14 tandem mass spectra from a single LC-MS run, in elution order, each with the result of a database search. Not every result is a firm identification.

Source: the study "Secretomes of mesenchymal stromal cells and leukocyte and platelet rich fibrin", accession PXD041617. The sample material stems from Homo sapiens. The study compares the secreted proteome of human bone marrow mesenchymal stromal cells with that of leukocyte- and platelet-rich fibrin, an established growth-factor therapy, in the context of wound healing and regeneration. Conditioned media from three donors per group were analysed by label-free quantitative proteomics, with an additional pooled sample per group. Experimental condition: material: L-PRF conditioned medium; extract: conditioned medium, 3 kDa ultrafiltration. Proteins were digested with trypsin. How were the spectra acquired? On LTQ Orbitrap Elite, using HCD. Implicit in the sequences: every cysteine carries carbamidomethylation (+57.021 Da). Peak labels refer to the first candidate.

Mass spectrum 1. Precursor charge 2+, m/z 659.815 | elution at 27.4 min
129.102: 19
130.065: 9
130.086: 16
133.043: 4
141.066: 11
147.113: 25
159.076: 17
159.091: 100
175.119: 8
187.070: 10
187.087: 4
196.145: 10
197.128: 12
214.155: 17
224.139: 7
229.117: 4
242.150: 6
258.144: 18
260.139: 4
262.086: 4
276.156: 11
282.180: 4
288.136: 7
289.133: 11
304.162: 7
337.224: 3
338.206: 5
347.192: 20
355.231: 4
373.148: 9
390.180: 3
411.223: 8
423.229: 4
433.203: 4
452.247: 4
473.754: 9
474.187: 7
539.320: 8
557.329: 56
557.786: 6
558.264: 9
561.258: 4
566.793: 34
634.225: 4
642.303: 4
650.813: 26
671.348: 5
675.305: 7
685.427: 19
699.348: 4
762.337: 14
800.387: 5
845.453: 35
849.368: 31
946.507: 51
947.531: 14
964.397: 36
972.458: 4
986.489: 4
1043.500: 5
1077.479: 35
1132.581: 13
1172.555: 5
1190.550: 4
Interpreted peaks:
y1 +R 175.119
y2 +E 304.162
y3 +E 433.203
y4 +Q 561.258
y5 +N 675.305
y6 +S 762.337
y7 +S 849.368
y8 +D 964.397
y9 +L 1077.479
b2 +QL 242.150
b3 +L 355.231
y8-NH3 2+ 474.187
y10-H2O 1172.555
b2-H2O 224.139
b3-H2O 337.224
b3-NH3 338.206
b4-H2O 452.247
a2 214.155
parent-H2O 2+ 650.813
Peptide: QLLDSSNQEER, probability 0.99
Matched intensity: 26%; Bond coverage: 9 of 10; Protein match: Inter-alpha-trypsin inhibitor heavy chain H4 (ITIH4, Q14624); Organism: Homo sapiens

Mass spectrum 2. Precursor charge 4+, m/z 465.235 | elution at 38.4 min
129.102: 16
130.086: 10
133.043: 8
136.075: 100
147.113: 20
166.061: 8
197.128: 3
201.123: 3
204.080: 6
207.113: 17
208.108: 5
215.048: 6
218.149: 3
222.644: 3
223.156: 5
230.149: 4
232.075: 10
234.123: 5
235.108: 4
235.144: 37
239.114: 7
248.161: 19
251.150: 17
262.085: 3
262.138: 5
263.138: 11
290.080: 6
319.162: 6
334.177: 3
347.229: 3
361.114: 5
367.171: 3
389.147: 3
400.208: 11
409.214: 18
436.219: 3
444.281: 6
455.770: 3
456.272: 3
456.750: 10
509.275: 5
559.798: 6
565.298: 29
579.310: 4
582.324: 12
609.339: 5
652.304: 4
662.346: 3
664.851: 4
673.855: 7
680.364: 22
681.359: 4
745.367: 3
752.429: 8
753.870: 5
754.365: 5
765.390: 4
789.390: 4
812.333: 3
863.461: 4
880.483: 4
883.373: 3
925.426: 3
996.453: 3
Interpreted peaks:
y1 +K 147.113
y2 +T 248.161
y3 +V 347.229
y4 +P 444.281
y4 2+ 222.644
b2 +VY 263.138
b3 +A 334.177
y1-H2O 129.102
y1-NH3 130.086
y2-H2O 230.149
y6-H2O 582.324
y8-H2O 752.429
y9-H2O 880.483
y10-H2O 2+ 509.275
y11-H2O 2+ 559.798
y12-H2O 2+ 609.339
y13-H2O 2+ 673.855
y14-H2O 2+ 753.870
y14-NH3 2+ 754.365
y15-H2O 2+ 789.390
a2 235.144
PV internal 197.128
VT internal 201.123
AC-CO internal 204.080
YA-CO internal 207.113
AC internal 232.075
YA internal 235.108
TH internal 239.114
CE-CO internal 262.085
CE internal 290.080
ACE internal 361.114
THQ internal 367.171
CEV internal 389.147
immonium C(cam) 133.043
immonium Y 136.075
Peptide: VYACEVTHQGLS[Dehydrated]SPVTK, probability 0.20; or VYACEVTHQGLSS[Dehydrated]PVTK, probability 0.20
The peaks do not settle the modification site.

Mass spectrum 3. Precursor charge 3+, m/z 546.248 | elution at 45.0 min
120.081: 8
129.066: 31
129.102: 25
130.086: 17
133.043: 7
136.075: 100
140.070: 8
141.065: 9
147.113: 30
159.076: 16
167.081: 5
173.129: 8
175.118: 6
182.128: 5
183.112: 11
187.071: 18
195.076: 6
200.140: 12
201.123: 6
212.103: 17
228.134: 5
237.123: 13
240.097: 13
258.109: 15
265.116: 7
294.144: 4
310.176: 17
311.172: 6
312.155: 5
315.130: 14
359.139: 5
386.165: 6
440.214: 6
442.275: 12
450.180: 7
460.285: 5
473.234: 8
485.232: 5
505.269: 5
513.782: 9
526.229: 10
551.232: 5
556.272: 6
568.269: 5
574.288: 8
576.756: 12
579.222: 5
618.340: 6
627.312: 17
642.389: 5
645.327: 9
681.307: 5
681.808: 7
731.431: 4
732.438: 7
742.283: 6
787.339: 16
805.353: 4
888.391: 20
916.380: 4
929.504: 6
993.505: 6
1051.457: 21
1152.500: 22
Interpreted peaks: no ion series assigned
Peptide: unassigned

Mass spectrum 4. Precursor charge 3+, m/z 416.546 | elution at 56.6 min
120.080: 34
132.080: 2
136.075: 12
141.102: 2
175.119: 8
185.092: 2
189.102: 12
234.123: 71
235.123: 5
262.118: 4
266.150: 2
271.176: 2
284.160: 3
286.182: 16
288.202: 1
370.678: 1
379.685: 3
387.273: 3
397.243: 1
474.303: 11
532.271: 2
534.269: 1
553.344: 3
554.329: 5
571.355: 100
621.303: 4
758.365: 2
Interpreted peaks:
y1 +R 175.119
y4 +LMD 534.269
y5 +S 621.303
y6 +H 758.365
y6 2+ 379.685
y6-H2O 2+ 370.678
immonium Y 136.075
Peptide: YVNLHSLMDR, probability 0.85
Matched intensity: 10%; Bond coverage: 4 of 9; Protein match: Endonuclease domain-containing 1 protein (ENDOD1, O94919); Organism: Homo sapiens

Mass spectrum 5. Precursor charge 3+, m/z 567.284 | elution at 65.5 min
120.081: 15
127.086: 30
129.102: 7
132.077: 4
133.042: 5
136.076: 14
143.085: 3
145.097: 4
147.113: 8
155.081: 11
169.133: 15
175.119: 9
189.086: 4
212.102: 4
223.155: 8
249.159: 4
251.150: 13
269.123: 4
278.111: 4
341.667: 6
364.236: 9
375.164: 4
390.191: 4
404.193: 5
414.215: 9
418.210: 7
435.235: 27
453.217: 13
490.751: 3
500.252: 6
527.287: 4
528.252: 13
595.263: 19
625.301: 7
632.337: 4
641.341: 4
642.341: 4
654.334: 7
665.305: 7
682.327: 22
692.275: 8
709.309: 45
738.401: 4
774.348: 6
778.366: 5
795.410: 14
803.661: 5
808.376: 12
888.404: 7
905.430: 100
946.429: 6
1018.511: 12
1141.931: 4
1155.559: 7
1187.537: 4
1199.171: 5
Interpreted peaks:
y1 +R 175.119
y3 +PY 435.235
y4 +C 595.263
y5 +N 709.309
y6 +V 808.376
y7 +P 905.430
y7 2+ 453.217
y8 +I 1018.511
y9 +H 1155.559
b2 +GP 155.081
b3 +N 269.123
b6 +YLH 682.327
b6 2+ 341.667
b7 +I 795.410
y3-NH3 418.210
y5-NH3 692.275
y7-NH3 888.404
b5-NH3 528.252
b6-NH3 665.305
a2 127.086
a6 654.334
PN internal 212.102
LH-CO internal 223.155
LH internal 251.150
NY internal 278.111
LHI internal 364.236
PNY internal 375.164
YLH internal 414.215
immonium C(cam) 133.042
immonium Y 136.076
Peptide: GPNYLHIPVNCPYR, probability 0.99
Matched intensity: 76%; Bond coverage: 10 of 13; Protein match: Catalase (CAT, P04040); Organism: Homo sapiens

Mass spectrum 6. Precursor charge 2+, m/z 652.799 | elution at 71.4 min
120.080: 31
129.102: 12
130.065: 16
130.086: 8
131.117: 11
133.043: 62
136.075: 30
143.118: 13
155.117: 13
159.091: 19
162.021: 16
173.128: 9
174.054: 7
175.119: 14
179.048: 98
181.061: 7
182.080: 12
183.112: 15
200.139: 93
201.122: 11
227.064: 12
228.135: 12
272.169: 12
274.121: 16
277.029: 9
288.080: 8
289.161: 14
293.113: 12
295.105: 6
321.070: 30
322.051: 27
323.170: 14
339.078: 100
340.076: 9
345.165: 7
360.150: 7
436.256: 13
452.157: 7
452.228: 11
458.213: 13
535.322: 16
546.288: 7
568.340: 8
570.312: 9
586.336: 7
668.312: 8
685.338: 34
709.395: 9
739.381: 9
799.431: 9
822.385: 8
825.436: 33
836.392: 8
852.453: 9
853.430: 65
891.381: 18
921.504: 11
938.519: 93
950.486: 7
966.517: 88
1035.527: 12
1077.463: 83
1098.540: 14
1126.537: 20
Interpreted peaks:
y1 +C 179.048
y2 +C 339.078
y3 +L 452.157
y7 891.381
y8 +W 1077.463
b2 +NI 228.135
b4 +WR 570.312
b5 +D 685.338
b7 +PA 853.430
b8 +L 966.517
b9 +C 1126.537
y2-H2O 321.070
b5-NH3 668.312
b7-NH3 836.392
a2 200.139
a7 825.436
a8 938.519
LC internal 274.121
WRD internal 458.213
immonium C(cam) 133.043
immonium W 159.091
Peptide: NIWRDPALCC, probability 0.99
Matched intensity: 64%; Bond coverage: 7 of 9; Protein match: Extracellular matrix protein 1 (ECM1, Q16610); Organism: Homo sapiens

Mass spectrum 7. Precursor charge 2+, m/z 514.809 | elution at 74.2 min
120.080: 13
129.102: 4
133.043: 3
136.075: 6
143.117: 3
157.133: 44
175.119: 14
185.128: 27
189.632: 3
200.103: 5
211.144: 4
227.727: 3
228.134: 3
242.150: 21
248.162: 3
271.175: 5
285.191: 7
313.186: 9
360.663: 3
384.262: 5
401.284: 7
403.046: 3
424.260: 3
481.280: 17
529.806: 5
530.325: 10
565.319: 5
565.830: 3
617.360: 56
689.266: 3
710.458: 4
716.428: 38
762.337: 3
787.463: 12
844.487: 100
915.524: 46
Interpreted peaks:
y1 +R 175.119
y3 +LL 401.284
y4 +E 530.325
y5 +S 617.360
y6 +V 716.428
y7 +A 787.463
y8 +G 844.487
y9 +A 915.524
b2 +LA 185.128
b3 +G 242.150
b4 +A 313.186
y2-NH3 271.175
y3-NH3 384.262
b6-H2O 481.280
a2 157.133
a4 285.191
AGA internal 200.103
GAV internal 228.134
Peptide: LAGAVSELLR, probability 0.99
Matched intensity: 85%; Bond coverage: 8 of 9; Protein match: Talin-1 (TLN1, Q9Y490); Organism: Homo sapiens

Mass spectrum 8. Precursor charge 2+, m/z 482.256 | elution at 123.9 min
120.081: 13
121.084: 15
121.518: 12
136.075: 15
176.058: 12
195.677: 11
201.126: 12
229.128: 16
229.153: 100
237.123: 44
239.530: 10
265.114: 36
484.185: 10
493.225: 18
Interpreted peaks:
y2 +PI 229.153
b2 +TY 265.114
b4 +LD 493.225
a2 237.123
immonium Y 136.075
Peptide: TYLDIEPI, probability 0.65

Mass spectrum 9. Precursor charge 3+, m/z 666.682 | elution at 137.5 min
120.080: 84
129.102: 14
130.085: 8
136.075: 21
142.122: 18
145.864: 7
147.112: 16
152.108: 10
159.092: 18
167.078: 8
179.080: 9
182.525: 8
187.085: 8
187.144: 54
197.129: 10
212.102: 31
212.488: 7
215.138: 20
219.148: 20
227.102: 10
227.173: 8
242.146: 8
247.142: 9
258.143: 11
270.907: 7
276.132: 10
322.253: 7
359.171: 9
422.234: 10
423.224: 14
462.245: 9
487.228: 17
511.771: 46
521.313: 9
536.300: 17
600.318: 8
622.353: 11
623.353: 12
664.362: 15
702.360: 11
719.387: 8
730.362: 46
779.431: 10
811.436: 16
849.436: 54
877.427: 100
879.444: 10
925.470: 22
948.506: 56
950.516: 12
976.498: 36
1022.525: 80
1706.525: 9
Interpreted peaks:
y1 +K 147.112
y3 +FE 423.224
y4 +L 536.300
y5 +Q 664.362
y6 +F 811.436
y7 +N 925.470
y8 +P 1022.525
y8 2+ 511.771
b3 +[Carbamyl]-YVR 462.245
b7 730.362
b8 +F 877.427
b9 +V 976.498
y1-H2O 129.102
y1-NH3 130.085
y2-H2O 258.143
a1 179.080
a8 849.436
a9 948.506
VP internal 197.129
PN internal 212.102
FV-CO internal 219.148
FV internal 247.142
FQ internal 276.132
PNF internal 359.171
PNFQ internal 487.228
immonium F 120.080
immonium Y 136.075
Peptide: [Carbamyl]-YVRPGGGFVPNFQLFEK, probability 0.80

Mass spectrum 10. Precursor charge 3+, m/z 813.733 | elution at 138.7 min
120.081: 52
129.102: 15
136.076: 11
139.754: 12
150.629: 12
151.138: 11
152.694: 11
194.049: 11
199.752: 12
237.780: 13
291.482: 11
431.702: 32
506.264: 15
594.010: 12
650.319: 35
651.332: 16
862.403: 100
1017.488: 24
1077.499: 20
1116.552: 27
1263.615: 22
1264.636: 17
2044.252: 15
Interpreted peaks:
y4 506.264
y6 +GS 650.319
y8 +PD 862.403
y8 2+ 431.702
y10 +TN 1077.499
b9 1017.488
b10 +V 1116.552
b11 +F 1263.615
immonium F 120.081
immonium Y 136.076
Peptide: KPGMPFDLMVFVTNPDGSPAYR, probability 0.90
Matched intensity: 67%; Bond coverage: 7 of 21; Protein match: Complement C3 (C3, P01024); Organism: Homo sapiens

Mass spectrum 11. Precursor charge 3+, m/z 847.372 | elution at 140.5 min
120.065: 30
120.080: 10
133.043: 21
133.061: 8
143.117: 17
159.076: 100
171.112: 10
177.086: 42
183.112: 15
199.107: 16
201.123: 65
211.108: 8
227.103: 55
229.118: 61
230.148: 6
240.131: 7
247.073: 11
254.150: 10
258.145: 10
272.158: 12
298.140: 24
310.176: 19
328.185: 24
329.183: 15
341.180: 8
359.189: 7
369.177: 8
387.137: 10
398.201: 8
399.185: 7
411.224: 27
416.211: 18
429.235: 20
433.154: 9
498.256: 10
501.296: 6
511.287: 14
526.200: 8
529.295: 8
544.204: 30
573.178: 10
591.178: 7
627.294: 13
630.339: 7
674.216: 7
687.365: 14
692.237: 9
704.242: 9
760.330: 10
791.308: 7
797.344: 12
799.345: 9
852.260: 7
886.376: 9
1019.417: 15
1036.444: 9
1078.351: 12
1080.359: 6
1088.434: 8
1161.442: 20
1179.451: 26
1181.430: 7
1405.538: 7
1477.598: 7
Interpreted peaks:
y1 +T 120.065
y2 +G 177.086
b2 +EV 229.118
b3 +V 328.185
b4 +T 429.235
b7 +SED 760.330
b10 +GSD 1019.417
b11 +C 1179.451
b13 +PE 1405.538
y2-H2O 159.076
y3-H2O 272.158
y4-H2O 329.183
y5-H2O 416.211
y6-H2O 529.295
y7-H2O 630.339
y8-H2O 687.365
b2-H2O 211.108
b3-H2O 310.176
b4-H2O 411.224
b5-H2O 498.256
b6-H2O 627.294
b8-H2O 799.345
b9-H2O 886.376
b11-H2O 1161.442
a2 201.123
LG-CO internal 143.117
LG internal 171.112
PE-CO internal 199.107
PE internal 227.103
LSG-H2O internal 240.131
MD internal 247.073
LSG internal 258.145
PEA internal 298.140
GTLS internal 359.189
TSED internal 433.154
PEAMD internal 544.204
immonium C(cam) 133.043
Peptide: EVVTSEDGSDCPEAMDLGTLSGIGT, probability 0.90
Matched intensity: 77%; Bond coverage: 9 of 24; Protein match: Fibrinogen alpha chain (FGA, P02671); Organism: Homo sapiens

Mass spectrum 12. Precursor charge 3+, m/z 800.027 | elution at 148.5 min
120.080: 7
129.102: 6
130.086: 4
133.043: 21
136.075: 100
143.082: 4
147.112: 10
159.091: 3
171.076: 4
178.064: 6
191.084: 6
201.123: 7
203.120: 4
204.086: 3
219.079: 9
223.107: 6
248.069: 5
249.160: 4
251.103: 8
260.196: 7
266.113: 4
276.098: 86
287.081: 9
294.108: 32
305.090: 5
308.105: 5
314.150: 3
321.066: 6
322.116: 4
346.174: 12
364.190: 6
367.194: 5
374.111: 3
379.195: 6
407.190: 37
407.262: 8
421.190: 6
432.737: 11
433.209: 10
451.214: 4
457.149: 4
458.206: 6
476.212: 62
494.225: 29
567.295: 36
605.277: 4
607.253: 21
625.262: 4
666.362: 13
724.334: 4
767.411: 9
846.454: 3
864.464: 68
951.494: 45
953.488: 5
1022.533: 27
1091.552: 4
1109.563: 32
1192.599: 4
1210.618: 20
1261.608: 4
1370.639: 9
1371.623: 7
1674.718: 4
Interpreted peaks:
y1 +K 147.112
y2 +L 260.196
y3 +F 407.262
y4 +C 567.295
y5 +V 666.362
y6 +T 767.411
y7 +P 864.464
y7 2+ 432.737
y8 +S 951.494
y9 +A 1022.533
y10 +S 1109.563
y11 +T 1210.618
y12 +C 1370.639
y15 +GSC 1674.718
b2 +[Carbamyl]-SY 294.108
b3 +L 407.190
b4 +S 494.225
b5 +M 625.262
b6 +V 724.334
y1-H2O 129.102
y1-NH3 130.086
y7-H2O 846.454
y10-H2O 1091.552
y11-H2O 1192.599
b2-H2O 276.098
b4-H2O 476.212
b5-H2O 607.253
a2 266.113
a3 379.195
SM-CO internal 191.084
LS internal 201.123
SM internal 219.079
SC internal 248.069
GSC-H2O internal 287.081
GSC internal 305.090
CF internal 308.105
CC internal 321.066
CFL internal 421.190
PTVC internal 458.206
PTVCF internal 605.277
immonium F 120.080
immonium C(cam) 133.043
immonium Y 136.075
Peptide: [Carbamyl]-SYLSMVGSCCTSASPTVCFLK, probability 0.90
Matched intensity: 88%; Bond coverage: 17 of 20; Protein match: Vitamin D-binding protein (GC, P02774); Organism: Homo sapiens

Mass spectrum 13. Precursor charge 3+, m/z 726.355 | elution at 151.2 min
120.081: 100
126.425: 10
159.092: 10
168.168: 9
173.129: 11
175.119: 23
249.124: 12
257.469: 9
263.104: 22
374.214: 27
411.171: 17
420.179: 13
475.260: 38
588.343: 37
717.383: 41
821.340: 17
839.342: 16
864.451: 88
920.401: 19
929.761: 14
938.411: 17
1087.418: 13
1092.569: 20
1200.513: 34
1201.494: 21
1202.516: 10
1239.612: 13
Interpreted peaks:
y1 +R 175.119
y4 +GAA 374.214
y5 +T 475.260
y6 +L 588.343
y7 +E 717.383
y8 +F 864.451
y10 +DI 1092.569
y11 +F 1239.612
b9 839.342
b10 +V 938.411
b12 +FD 1200.513
b9-H2O 821.340
b10-H2O 920.401
immonium F 120.081
Peptide: IPESGGD[Dehydrated]NSVFDIFELTGAAR, probability 0.25; or IPESGGDNS[Dehydrated]VFDIFELTGAAR, probability 0.25; or IPES[Dehydrated]GGDNSVFDIFELTGAAR, probability 0.25; or IPE[Dehydrated]SGGDNSVFDIFELTGAAR, probability 0.15
The peaks do not settle the modification site.
Protein match: Thrombospondin-1 (THBS1, P07996); Organism: Homo sapiens

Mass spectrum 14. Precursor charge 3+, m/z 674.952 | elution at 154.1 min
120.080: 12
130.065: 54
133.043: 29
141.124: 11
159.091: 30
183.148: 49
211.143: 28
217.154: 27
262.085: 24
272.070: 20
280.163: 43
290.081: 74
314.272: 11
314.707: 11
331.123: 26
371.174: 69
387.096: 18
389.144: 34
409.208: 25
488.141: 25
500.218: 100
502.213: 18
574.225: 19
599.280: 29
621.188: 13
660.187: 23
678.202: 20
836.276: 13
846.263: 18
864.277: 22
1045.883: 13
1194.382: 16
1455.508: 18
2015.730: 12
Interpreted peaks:
y2 +VV 217.154
b2 +EC 290.081
b5 +DTD 621.188
b6 +G 678.202
b7 +W 864.277
b10 +TND 1194.382
b2-H2O 272.070
b3-H2O 387.096
b4-H2O 488.141
b6-H2O 660.187
b7-H2O 846.263
a2 262.085
TND internal 331.123
PIC internal 371.174
PICE internal 500.218
PICEV internal 599.280
immonium C(cam) 133.043
immonium W 159.091
Peptide: ECDTDGWTNDIPICEVV, probability 0.90
Matched intensity: 61%; Bond coverage: 6 of 16; Protein match: Complement factor H (CFH, P08603); Organism: Homo sapiens